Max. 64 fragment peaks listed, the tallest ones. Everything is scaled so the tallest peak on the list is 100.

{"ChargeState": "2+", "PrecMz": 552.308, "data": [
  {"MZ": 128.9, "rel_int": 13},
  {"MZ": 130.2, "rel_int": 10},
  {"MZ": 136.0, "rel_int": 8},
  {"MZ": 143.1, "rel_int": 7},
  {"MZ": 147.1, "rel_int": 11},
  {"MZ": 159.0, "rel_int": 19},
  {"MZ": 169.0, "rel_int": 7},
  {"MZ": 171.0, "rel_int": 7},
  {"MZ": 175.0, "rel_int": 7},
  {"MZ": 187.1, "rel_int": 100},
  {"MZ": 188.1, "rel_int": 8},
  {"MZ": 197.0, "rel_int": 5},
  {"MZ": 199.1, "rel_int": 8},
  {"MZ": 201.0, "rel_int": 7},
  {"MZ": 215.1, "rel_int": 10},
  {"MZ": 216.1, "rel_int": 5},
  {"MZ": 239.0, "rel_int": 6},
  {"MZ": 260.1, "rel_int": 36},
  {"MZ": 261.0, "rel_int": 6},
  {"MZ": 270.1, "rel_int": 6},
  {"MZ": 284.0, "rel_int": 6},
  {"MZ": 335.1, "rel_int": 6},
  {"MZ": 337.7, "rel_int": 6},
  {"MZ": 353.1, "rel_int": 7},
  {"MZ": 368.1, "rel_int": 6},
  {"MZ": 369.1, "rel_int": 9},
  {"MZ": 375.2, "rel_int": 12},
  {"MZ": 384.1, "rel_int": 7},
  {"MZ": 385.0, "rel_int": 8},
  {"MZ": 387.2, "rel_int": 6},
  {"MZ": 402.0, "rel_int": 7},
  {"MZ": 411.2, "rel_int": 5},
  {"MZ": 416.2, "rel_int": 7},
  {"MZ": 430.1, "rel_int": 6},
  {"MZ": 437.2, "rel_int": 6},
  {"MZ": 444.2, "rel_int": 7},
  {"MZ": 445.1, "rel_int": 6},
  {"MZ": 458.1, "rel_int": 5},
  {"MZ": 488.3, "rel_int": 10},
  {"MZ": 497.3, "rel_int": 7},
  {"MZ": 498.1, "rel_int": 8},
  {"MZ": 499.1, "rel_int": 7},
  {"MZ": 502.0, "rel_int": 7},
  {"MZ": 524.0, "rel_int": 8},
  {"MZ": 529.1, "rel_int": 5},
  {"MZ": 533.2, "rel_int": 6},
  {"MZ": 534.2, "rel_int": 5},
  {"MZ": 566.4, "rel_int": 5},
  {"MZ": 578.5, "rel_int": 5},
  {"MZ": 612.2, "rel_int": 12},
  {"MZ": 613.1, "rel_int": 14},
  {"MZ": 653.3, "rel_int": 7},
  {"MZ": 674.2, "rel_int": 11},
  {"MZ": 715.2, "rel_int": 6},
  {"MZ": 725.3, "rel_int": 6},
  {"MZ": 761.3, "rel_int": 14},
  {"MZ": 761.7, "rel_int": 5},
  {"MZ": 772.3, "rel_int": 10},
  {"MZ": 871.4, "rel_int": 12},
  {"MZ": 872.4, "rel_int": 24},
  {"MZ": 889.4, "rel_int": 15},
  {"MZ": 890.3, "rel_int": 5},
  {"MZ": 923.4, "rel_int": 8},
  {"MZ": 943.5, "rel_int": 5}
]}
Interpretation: TIQSWLDIK
How sure: 99%
Mods: none | Explained intensity: 49% | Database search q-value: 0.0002 | Protein: Heat shock protein DnaJ-like (Tery_5067, Q10UV3) | Protein's organism: Trichodesmium erythraeum | Neutral mass: 1102.601 Da
Assigned peaks:
147.1 y(1)
260.1 y(2)
375.2 y(3)
488.3 y(4)
674.2 y(5)
337.7 y(5)(2+)
761.3 y(6)
889.4 y(7)
215.1 b(2)
430.1 b(4)
128.9 y(1)-H2O
871.4 y(7)-H2O
872.4 y(7)-NH3
197.0 b(2)-H2O
187.1 a(2)
159.0 immonium W
890.3 y(7) isotope

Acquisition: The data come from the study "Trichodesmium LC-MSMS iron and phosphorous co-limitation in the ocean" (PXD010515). The sample material stems from Trichodesmium erythraeum IMS101. Recorded for this sample: strain: IMS101. Proteolysis: trypsin. Acquisition was done on Orbitrap Fusion. Fragment m/z values are accurate only to about 0.5.